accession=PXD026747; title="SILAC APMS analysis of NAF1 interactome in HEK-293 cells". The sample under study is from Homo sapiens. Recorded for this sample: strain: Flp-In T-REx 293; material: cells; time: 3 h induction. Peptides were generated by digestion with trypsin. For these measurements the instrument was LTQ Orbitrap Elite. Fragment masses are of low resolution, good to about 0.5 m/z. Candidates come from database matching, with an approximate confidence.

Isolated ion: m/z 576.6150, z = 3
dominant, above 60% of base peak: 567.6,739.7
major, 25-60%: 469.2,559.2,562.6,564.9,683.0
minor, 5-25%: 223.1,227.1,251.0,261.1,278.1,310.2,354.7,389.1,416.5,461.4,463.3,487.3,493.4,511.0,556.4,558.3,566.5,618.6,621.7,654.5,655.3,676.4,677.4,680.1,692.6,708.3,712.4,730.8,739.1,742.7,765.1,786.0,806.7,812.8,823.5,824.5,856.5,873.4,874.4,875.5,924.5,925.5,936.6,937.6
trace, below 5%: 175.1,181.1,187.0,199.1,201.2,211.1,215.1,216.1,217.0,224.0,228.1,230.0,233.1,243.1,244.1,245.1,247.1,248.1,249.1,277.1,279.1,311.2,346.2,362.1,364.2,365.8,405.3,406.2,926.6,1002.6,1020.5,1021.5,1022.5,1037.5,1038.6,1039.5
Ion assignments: nothing assigned
Assignment: no peptide assigned
Measured neutral mass: 1726.823 Da